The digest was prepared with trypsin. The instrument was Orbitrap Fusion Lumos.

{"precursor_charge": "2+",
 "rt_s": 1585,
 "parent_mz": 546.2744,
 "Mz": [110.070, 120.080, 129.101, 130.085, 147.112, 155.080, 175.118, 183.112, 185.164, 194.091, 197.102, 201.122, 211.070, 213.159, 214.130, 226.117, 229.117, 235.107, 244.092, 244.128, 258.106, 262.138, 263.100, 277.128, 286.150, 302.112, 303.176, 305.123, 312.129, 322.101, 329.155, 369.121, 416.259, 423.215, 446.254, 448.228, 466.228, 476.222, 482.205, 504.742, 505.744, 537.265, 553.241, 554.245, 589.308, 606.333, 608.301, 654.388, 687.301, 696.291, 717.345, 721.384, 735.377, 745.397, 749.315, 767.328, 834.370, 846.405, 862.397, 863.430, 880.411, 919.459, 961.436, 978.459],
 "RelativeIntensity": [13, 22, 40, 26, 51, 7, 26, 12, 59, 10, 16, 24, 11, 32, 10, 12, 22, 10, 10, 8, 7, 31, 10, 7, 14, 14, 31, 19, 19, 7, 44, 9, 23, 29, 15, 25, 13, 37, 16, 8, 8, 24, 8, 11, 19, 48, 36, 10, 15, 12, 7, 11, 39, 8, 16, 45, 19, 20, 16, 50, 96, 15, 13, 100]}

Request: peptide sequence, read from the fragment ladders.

The precursor at m/z 546.2744 with charge 2+ has a neutral mass of 1090.534 Da.

In the y series, reading runs from the C-terminus and begins at water plus a proton (19.018):
y1 175.118: +156.100 = R
y2 303.176: +128.058 = Q
y3 416.259: +113.083 = L/I
y4 606.333: +190.074 = W(+3.99)
y5 735.377: +129.044 = E
y6 863.430: +128.053 = Q
y7 978.459: +115.029 = D
Whole peptide (MH+) minus the last y ion: 113.08 = L/I

Match = IDQEW[Trp->Kynurenin]IQR, mass (calc.) = 1090.541 Da. Note that the steps do not separate L from I.

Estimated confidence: 0.90
Annotation:
978.459  y7
863.430  y6
606.333  y4
735.377  y5
303.176  y2
423.215  y6-H2O++
175.118  y1
201.122  a2
537.265  precursor-H2O++
416.259  y3
229.117  b2
846.405  y6-NH3
589.308  y4-NH3
286.150  y2-NH3
961.436  y7-NH3